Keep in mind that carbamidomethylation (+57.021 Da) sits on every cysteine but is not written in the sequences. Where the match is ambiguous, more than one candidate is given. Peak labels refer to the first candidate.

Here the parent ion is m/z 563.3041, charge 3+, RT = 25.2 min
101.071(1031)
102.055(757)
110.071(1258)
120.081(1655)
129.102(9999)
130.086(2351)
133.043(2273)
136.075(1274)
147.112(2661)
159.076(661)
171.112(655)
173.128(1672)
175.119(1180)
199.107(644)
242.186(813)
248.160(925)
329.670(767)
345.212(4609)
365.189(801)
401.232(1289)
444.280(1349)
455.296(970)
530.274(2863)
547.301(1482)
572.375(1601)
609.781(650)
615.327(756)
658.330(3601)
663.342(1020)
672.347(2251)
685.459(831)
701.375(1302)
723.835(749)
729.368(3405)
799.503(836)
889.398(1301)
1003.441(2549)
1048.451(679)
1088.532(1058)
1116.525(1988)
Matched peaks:
- 101.071: imm Q
- 102.055: imm E
- 129.102: y1-H2O
- 130.086: y1-NH3
- 133.043: imm C(cam)
- 147.112: y1
- 171.112: int. PT-CO
- 199.107: int. PT
- 242.186: int. IK
- 248.160: y2
- 329.670: b5^2
- 345.212: y3
- 365.189: b6^2
- 401.232: b3
- 444.280: y4
- 455.296: int. NIKV
- 530.274: b4
- 572.375: y5
- 658.330: b5
- 663.342: b11-H2O^2
- 672.347: b11^2
- 685.459: y6
- 701.375: a6
- 729.368: b6
- 799.503: y7
- 889.398: b7
- 1003.441: b8
- 1088.532: a9
- 1116.525: b9
Best hit: RLMEQACNIKVPTK
P(correct): 99%
Mods: only the fixed ones | Elemental formula: C71H126N22O21S2 | Calculated monoisotopic mass: 1686.8909 Da | Precursor mass error: -0.3 ppm | Intensity explained: 82% | Backbone bonds with an ion: 11 of 13 | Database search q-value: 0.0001 | From protein: Rab GTPase-activating protein 1-like (RABGAP1L, Q5R372) | Position in protein: 771-784 | Organism: Homo sapiens | Neutral mass: 1686.890 Da | Residues whose order the peaks leave open: R1-M3

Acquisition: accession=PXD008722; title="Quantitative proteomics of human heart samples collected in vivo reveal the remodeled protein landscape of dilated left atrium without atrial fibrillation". The biological material was derived from Homo sapiens. The peptides come from proteins digested with trypsin. Instrument and fragmentation method: Q Exactive, HCD.